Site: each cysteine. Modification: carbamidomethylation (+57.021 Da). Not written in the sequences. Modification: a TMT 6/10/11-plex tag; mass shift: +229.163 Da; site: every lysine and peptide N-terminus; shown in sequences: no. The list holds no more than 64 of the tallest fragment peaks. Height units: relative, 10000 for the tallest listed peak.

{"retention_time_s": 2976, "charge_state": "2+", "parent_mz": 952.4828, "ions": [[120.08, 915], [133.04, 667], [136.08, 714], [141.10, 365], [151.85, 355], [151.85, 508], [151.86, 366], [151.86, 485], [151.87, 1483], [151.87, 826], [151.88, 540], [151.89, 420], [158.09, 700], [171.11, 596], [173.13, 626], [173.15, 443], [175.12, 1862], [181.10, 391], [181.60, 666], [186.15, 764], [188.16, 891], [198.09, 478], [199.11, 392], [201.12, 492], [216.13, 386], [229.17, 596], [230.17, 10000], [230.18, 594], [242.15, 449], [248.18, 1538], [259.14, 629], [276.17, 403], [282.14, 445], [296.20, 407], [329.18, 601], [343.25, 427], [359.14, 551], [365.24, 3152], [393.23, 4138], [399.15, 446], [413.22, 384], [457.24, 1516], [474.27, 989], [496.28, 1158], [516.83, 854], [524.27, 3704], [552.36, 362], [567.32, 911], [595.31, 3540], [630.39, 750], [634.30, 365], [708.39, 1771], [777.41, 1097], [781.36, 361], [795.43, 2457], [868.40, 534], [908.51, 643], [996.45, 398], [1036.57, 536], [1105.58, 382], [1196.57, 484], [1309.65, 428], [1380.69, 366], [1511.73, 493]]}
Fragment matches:
y1 +R	175.12
y2 +T	276.17
y4 +PT	474.27
y5 +C	634.30
y6 +F	781.36
y7 +S	868.40
y8 +Q	996.45
y10 +SL	1196.57
y11 +L	1309.65
y12 +A	1380.69
y13 +M	1511.73
b1 +Y	393.23
b2 +M	524.27
b3 +A	595.31
b4 +L	708.39
b5 +S	795.43
b6 +L	908.51
b7 +Q	1036.57
y1-17	158.09
y2-17	259.14
y4-17	457.24
b5-18	777.41
b8-18	1105.58
a1	365.24
a2	496.28
a3	567.32
internal PT-28	171.11
internal LS-28	173.13
internal PT-18	181.10
internal PT	199.11
internal LS	201.12
internal LQ	242.15
internal SLQ	329.18
internal CPT	359.14
imm(F)	120.08
imm(C(cam))	133.04
imm(Y)	136.08
whole tag	230.17
Ranked matches: {"YMALSLQSFCPTTR": 0.99}
PTMs: only the fixed ones
Elemental formula: C81[13C]4H135N20[15N]O24S2
Cleavages seen: 12 of 13
Organism: Rattus norvegicus
Observed mass: 1902.951 Da
Order not fixed by the main ion series: P11-T12

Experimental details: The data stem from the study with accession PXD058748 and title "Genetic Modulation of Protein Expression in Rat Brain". The sample was obtained from Rattus norvegicus. Experimental condition: material: whole brain. Enzymatic digestion was performed using trypsin. The instrument was Orbitrap Fusion, and the fragmentation method was HCD.